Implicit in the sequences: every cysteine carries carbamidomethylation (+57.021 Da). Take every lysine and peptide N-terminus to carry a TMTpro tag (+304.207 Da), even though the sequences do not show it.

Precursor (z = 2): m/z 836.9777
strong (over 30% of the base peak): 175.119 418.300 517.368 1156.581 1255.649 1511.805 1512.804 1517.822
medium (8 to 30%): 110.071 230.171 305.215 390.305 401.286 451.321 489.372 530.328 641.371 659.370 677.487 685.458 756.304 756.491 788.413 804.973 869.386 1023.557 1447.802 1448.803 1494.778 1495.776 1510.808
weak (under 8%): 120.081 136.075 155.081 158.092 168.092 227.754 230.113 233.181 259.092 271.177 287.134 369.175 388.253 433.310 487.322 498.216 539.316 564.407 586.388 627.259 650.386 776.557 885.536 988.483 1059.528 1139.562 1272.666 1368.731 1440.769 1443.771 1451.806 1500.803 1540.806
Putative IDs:
1. LVPAAEEEELLR	0.99
Modified residues: only the fixed ones
Formula: C68[13C]7H126N16[15N]2O24
Theoretical neutral mass: 1671.9368 Da
Precursor error: +2.4 ppm
Share of listed intensity explained: 47%
Bond coverage: 10 of 11
Order taken from the database: none
Labelled peaks: y1 175.12, y3 401.29, y4 530.33, y5 659.37, y6 788.41, y8 988.48, y9 1059.53, y10 1156.58, y11 1255.65, b1 418.30, b2 517.37, b4 685.46, b5 756.49, b6 885.54, b9 1272.67, y1-NH3 158.09, y2-NH3 271.18, y10-NH3 1139.56, a1 390.31, a2 489.37, internal EE 259.09, internal PAAE 369.18, internal PAAEE 498.22, internal PAAEEE 627.26, intact tag 305.22

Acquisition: The sample was sourced from Homo sapiens. The sample: material: cells. For digestion, trypsin was used. The experiment used HCD for fragmentation.